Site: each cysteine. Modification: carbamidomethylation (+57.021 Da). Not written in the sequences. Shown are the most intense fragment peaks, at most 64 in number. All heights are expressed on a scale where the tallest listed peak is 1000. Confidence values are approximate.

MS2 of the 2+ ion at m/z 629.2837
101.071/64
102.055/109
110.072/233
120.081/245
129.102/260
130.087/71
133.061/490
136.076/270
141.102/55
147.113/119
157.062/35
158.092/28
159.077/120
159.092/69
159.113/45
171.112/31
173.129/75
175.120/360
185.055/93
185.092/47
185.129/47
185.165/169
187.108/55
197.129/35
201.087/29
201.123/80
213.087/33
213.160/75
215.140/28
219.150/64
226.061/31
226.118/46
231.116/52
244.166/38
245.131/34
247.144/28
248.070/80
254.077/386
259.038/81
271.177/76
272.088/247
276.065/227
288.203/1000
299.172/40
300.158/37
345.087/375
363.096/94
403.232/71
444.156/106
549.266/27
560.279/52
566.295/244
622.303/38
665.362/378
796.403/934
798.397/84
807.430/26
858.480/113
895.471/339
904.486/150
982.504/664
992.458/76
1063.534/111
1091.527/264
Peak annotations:
288.203: y2
796.403: y6
982.504: y8
665.362: y5
345.087: b3-H2O
175.120: y1
895.471: y7
136.076: immonium Y
566.295: y4
276.065: b2
444.156: b4-H2O
363.096: b3
248.070: a2
271.177: y2-NH3
403.232: y3
187.108: internal SV
231.116: internal VM
159.113: internal SV-CO
158.092: y1-NH3
549.266: y4-NH3
Peptide: DCSVMVYDLR
P(correct): 0.99
Modified residues: only the fixed ones | Theoretical neutral mass: 1256.5529 Da | Precursor mass error: -0.1 ppm | Intensity explained: 54% | From protein: Guanine nucleotide-binding beta subunit-like protein (Tb11.02.2510, Q385S8) | Protein positions: 415-424 | Protein's organism: Trypanosoma brucei | Order taken from the database: D1-C2

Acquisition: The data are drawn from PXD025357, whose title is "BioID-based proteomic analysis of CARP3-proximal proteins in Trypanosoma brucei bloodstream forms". The sample comes from Trypanosoma brucei. Sample conditions: material: cells; time: bloodstream form. Digestion of the proteins employed trypsin. The mass spectrometer was Q Exactive. The software merged each recognised isotope cluster into one peak at charge 1.